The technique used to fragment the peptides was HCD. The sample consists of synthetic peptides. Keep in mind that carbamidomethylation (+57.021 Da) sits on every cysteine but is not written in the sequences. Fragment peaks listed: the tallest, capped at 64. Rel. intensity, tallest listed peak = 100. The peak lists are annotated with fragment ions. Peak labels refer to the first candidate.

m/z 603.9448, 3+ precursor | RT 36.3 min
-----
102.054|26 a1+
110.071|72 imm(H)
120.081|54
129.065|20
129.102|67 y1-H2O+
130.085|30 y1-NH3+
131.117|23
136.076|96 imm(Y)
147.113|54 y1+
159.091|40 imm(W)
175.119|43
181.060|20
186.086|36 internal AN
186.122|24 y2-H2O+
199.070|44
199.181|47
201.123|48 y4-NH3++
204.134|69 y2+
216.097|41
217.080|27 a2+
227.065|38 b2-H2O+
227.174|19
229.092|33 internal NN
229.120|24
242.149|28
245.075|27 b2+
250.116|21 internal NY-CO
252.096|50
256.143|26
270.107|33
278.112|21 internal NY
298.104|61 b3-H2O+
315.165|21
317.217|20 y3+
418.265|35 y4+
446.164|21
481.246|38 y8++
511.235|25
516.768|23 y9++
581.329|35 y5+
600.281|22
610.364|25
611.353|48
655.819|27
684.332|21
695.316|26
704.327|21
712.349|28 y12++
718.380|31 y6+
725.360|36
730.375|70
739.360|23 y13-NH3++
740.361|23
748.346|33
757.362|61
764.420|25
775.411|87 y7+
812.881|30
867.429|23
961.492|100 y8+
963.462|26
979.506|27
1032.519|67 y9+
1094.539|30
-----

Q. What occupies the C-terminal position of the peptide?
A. The residue is lysine (K).

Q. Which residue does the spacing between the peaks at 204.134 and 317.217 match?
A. The gap amounts to 113.083; the matching residue is leucine or isoleucine (L/I) at residue mass 113.084.

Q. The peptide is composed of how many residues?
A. Length: 16 residues.

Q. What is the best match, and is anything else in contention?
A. EDAANNYAWGHYTIGK 99%

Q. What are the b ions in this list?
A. b2.

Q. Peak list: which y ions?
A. y1, y2, y3, y4, y5, y6, y7, y8, y9 and y12.

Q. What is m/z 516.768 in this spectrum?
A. The peak at m/z 516.768 is the ion y9++, which here means the last 9 residues (AWGHYTIGK), charge 2+.

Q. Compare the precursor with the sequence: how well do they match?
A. Theoretical m/z = 603.9445, thus error = +0.4 ppm.